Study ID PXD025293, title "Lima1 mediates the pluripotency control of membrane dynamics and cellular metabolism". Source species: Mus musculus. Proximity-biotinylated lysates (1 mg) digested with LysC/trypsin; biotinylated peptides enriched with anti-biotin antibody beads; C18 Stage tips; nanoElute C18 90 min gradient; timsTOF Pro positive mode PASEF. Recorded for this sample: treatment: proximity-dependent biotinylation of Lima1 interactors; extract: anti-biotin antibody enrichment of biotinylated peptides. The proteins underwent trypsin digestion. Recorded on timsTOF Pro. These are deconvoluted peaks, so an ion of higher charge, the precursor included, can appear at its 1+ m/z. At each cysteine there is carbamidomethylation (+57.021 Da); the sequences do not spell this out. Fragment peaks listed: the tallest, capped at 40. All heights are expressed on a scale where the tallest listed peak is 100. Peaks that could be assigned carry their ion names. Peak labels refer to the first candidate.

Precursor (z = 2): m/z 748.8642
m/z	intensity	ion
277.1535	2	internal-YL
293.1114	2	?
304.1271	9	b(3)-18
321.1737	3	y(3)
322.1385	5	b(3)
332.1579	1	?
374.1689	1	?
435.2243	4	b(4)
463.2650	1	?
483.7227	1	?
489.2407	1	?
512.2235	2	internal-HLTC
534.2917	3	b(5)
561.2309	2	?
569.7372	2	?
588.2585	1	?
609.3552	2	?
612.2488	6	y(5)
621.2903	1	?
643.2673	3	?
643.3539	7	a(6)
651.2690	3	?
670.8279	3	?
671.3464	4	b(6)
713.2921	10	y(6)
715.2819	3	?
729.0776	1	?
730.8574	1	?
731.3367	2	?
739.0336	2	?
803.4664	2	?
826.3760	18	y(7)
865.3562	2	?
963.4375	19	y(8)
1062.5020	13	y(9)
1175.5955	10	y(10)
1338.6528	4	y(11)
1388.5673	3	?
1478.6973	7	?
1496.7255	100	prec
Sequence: GTYLVHLTCMSSK
Match confidence: 99%
Lower-ranked matches: none close
Modifications: only the fixed ones
Mass error: -1.7 ppm
Intensity explained: 82%
Backbone bonds with an ion: 8 of 12
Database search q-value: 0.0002
From protein: Rab proteins geranylgeranyltransferase component A 1 (Chm, Q9QXG2)
Protein positions: 514-526
Species: Mus musculus
Neutral mass: 1495.714 Da
Order taken from the database: G1-T2, C9-M10, S11-K13